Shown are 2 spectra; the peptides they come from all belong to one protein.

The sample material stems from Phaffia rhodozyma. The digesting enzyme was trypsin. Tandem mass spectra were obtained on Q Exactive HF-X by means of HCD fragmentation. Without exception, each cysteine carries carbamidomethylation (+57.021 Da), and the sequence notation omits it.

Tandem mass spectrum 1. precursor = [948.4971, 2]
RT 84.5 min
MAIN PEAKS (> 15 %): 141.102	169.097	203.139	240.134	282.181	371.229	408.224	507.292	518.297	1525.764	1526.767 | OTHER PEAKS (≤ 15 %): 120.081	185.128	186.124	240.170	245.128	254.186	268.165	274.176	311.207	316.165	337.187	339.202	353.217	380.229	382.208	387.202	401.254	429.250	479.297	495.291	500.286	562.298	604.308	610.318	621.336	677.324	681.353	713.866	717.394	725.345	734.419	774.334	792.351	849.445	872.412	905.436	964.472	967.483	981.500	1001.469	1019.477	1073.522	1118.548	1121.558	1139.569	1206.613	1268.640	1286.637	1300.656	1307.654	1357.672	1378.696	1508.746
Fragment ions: 120.081 -> immonium F | 141.102 -> a2+ | 169.097 -> b2+ | 185.128 -> y2-H2O+ | 203.139 -> y2+ | 240.134 -> b3+ | 245.128 -> int FP | 268.165 -> int PAV | 274.176 -> y3+ | 282.181 -> int PAL | 316.165 -> int AFP | 337.187 -> b4+ | 339.202 -> int APAV | 353.217 -> y4-H2O+ | 371.229 -> y4+ | 380.229 -> a5+ | 382.208 -> int PAVN | 387.202 -> int AFPA | 408.224 -> b5+ | 429.250 -> int FPAL | 479.297 -> a6+ | 495.291 -> int PAVNL | 507.292 -> b6+ | 518.297 -> y5+ | 562.298 -> int K[GG]TAF | 604.308 -> b7-NH3+ | 610.318 -> int PAVNLD | 621.336 -> b7+ | 717.394 -> b8-NH3+ | 734.419 -> b8+ | 849.445 -> b9+ | 964.472 -> b10+ | 1206.613 -> b11+ | 1307.654 -> b12+ | 1378.696 -> b13+ | 1508.746 -> b14-NH3+ | 1525.764 -> b14+ | 1526.767 -> b14+ isotope
Rank 1: PAAPAVNLDDK[GG]TAFPALA - near certain, 99%

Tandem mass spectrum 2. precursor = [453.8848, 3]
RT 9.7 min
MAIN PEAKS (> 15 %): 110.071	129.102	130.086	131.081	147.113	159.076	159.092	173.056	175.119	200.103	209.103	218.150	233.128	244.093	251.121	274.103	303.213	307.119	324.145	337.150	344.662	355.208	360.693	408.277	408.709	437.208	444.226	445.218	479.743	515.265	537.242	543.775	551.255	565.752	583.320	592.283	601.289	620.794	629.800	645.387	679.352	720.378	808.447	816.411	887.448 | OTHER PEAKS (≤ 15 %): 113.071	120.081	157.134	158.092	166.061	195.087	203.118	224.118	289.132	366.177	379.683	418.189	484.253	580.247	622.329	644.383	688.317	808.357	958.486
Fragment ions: 110.071 -> immonium H | 120.081 -> immonium F | 129.102 -> y1-H2O+ | 130.086 -> y1-NH3+ | 131.081 -> a2+ | 147.113 -> y1+ | 159.076 -> b2+ | 173.056 -> int GN[Deamidated] | 195.087 -> int HG | 200.103 -> int GAA | 209.103 -> int AH | 244.093 -> int N[Deamidated]GA | 274.103 -> b3+ | 303.213 -> y2+ | 408.709 -> y7++ | 444.226 -> y8++ | 479.743 -> y9++ | 515.265 -> y10++ | 543.775 -> y11++ | 592.283 -> y12-H2O++ | 601.289 -> y12++ | 620.794 -> y13-H2O++ | 622.329 -> y5+ | 629.800 -> y13++ | 679.352 -> y6+ | 816.411 -> y7+ | 887.448 -> y8+ | 958.486 -> y9+
Rank 1: TGN[Deamidated]GAAAHGGFDRK - near certain, 99%

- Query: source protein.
  STM1-like N-terminal domain-containing protein (A0A0F7SWX1).

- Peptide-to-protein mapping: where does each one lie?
  TGNGAAAHGGFDRK (101-114), PAAPAVNLDDKTAFPALA (313-330).

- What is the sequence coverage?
  Coverage by residue: 32 of 330 (10%).